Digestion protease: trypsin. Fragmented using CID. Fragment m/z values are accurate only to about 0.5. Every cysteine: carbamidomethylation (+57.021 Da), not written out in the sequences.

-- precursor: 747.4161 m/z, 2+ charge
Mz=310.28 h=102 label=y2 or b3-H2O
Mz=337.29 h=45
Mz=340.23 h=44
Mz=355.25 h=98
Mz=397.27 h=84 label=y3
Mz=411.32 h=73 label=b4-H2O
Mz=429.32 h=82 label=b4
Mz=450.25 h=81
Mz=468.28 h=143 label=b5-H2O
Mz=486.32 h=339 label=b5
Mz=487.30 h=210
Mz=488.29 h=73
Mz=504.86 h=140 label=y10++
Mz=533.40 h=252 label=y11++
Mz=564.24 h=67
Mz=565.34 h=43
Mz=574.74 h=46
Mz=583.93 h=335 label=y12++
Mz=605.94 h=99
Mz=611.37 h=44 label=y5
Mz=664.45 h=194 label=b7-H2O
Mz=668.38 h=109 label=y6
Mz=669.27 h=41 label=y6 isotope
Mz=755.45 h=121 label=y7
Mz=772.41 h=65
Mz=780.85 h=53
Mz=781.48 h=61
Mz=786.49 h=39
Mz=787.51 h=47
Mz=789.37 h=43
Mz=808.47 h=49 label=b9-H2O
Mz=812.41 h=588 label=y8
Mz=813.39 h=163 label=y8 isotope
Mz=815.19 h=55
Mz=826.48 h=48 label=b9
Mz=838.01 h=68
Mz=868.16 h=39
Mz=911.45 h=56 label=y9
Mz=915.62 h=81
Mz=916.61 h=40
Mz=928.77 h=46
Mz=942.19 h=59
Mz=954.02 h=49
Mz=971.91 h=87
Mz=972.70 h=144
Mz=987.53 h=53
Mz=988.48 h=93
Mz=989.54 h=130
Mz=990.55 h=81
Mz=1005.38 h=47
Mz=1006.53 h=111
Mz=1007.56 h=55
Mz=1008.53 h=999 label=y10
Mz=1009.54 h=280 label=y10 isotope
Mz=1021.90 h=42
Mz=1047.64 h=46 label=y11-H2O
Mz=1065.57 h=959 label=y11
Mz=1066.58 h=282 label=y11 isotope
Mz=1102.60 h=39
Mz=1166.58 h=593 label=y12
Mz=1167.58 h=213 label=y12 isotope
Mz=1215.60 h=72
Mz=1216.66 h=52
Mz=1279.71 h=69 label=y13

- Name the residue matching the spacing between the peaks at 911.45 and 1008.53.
  The two peaks differ by 97.08; this matches proline (P), residue mass 97.05.

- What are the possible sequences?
  LTITGPVGSGTLSYK (0.99)

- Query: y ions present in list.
  y3, y5, y6, y7, y8, y9, y10, y11, y12 and y13.

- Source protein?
  Lipoprotein (B9G79_03730, A0A1Z3N5Q1, Bdellovibrio bacteriovorus), residues 181 to 195.

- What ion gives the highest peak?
  m/z 1008.53 is assigned as y10, that is, the last 10 residues (PVGSGTLSYK), charge 1+.